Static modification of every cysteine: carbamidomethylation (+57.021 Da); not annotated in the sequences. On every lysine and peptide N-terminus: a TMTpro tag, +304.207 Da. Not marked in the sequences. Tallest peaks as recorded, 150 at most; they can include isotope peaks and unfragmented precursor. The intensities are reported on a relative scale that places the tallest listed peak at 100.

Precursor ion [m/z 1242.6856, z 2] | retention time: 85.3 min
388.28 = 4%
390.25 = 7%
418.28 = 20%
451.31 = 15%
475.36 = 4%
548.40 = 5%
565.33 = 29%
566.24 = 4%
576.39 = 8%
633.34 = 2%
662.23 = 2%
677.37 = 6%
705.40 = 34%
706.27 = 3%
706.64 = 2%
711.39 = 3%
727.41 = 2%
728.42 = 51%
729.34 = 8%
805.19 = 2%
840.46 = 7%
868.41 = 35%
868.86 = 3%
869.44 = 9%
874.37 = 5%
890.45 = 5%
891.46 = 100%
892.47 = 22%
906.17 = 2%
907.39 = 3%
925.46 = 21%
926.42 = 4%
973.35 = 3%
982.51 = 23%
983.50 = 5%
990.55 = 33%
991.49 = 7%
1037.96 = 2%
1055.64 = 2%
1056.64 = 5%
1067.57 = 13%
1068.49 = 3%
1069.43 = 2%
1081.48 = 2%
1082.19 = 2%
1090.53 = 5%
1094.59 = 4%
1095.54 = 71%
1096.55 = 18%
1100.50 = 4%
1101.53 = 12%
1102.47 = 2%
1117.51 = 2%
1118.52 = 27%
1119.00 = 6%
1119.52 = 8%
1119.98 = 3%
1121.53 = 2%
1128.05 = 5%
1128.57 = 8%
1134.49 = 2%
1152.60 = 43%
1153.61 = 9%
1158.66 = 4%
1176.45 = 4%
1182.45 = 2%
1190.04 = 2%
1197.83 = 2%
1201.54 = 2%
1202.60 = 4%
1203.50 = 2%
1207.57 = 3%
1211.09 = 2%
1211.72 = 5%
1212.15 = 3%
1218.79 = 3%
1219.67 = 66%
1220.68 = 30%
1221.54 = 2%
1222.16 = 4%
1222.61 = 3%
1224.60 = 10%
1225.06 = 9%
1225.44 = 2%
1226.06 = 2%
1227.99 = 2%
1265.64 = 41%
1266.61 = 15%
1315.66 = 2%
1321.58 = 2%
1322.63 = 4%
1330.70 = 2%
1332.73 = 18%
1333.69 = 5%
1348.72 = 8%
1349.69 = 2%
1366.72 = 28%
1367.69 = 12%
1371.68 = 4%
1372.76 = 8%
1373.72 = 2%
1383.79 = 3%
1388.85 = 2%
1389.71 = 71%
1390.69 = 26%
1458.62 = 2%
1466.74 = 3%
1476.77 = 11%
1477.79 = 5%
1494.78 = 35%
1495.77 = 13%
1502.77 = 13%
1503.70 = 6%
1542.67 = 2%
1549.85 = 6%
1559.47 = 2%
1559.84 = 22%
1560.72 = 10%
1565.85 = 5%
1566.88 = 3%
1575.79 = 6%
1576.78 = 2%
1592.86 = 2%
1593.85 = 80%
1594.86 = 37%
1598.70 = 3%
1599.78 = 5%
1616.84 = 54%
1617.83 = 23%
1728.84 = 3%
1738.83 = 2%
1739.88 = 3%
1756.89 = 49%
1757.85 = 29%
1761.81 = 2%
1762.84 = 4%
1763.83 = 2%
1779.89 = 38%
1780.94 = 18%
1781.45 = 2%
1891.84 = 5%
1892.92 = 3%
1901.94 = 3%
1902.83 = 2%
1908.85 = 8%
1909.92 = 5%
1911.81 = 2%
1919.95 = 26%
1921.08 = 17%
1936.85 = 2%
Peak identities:
y4	891.46
b13	1593.85
y9	1389.71
b8	1095.54
y7	1219.67
y12	1616.84
y3	728.42
b14	1756.89
b9	1152.60
b10	1265.64
y13	1779.89
b13 isotope	1594.86
b12	1494.78
b5	868.41
b4	705.40
y5	990.55
y7 isotope	1220.68
y2	565.33
b14 isotope	1757.85
b11	1366.72
y6	1118.52
b15	1919.95
y9 isotope	1390.69
y12 isotope	1617.83
b7	982.51
y11	1559.84
y4 isotope	892.47
b6	925.46
b1	418.28
y8	1332.73
y13 isotope	1780.94
b8 isotope	1096.55
b15 isotope	1921.08
b10 isotope	1266.61
y1	451.31
y10	1502.77
a8	1067.57
b12 isotope	1495.77
b11 isotope	1367.69
y6-NH3	1101.53
b12-H2O	1476.77
y11 isotope	1560.72
b9 isotope	1153.61
b11-H2O	1348.72
y9-NH3	1372.76
y3 isotope	729.34
b3	576.39
y5 isotope	991.49
a1	390.25
a5	840.46
a4	677.37
b13-H2O	1575.79
y10 isotope	1503.70
y8 isotope	1333.69
a13	1565.85
y13 2+	890.45
y4-NH3	874.37
y12-NH3	1599.78
b7 isotope	983.50
b6 isotope	926.42
y13-NH3	1762.84
y6-H2O	1100.50
y7-NH3	1202.60
b2	475.36
y9-H2O	1371.68
y2 isotope	566.24
b14-NH3	1739.88
b15-H2O	1901.94
b6-H2O	907.39
b4 isotope	706.27
y3-NH3	711.39
a12	1466.74
b14-H2O	1738.83
b9-H2O	1134.49
y13-NH3 isotope	1763.83
y9-NH3 isotope	1373.72
b11-H2O isotope	1349.69
y7-NH3 isotope	1203.50
b15-H2O isotope	1902.83
y6-NH3 isotope	1102.47
Sequence: IGTEYGGLGLTQVYYNK
Estimated confidence: 0.99
Mods: only the fixed ones; Elemental formula: C102[13C]14H180N22[15N]4O33; Calculated mass: 2483.3557 Da; Share of listed intensity explained: 87%; Cleavages seen: 16 of 16; Observed mass: 2483.357 Da

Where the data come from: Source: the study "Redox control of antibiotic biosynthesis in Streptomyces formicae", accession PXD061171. Sample from Streptomyces formicae. Protease used: trypsin. Instrument: Orbitrap Eclipse, CID. Fragments were measured at unit resolution, so match them within 0.5 m/z.